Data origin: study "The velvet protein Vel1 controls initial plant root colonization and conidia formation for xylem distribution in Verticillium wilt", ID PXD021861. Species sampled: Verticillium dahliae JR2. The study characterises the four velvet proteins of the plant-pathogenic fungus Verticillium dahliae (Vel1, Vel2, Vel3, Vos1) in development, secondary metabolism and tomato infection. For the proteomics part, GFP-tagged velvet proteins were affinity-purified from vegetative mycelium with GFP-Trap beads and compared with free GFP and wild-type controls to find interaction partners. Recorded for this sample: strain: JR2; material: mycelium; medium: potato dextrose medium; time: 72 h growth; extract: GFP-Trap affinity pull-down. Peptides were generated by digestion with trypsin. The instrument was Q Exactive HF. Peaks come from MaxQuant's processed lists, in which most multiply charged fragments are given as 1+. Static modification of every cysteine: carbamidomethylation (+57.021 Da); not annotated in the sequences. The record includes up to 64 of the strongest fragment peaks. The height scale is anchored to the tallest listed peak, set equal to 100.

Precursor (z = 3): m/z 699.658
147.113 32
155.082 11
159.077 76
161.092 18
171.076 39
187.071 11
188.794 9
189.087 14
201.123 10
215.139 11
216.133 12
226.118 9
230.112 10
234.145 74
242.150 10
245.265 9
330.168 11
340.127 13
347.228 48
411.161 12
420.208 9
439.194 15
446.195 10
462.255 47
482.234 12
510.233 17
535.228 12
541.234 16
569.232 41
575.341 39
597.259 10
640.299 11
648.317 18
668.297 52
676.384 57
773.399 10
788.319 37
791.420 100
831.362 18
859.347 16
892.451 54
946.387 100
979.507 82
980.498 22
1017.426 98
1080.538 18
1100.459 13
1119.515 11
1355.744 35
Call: SAASDHVYDATSTDTLDLSK, probability 99%
Modified residues: none | Formula: C87H137N23O37 | Monoisotopic mass: 2095.9546 Da | Bond coverage: 16 of 19 | Order taken from the database: S1-A2, S4-H6
Peaks accounted for: 147.113 is y1, 159.077 is b2, 161.092 is internal-TS-CO, 171.076 is internal-TS-H2O, 187.071 is internal-DA, 189.087 is internal-TS, 201.123 is internal-LS, 215.139 is internal-TL, 216.133 is y2-H2O, 230.112 is b3, 234.145 is y2, 330.168 is internal-DTL, 340.127 is internal-SDH, 347.228 is y3, 411.161 is internal-ASDH, 439.194 is internal-SDHV, 462.255 is y4, 541.234 is a6, 569.232 is b6, 575.341 is y5, 668.297 is b7, 676.384 is y6, 773.399 is y7-H2O, 791.420 is y7, 831.362 is b8, 892.451 is y8, 946.387 is b9, 979.507 is y9, 1017.426 is b10, 1080.538 is y10, 1100.459 is b11-H2O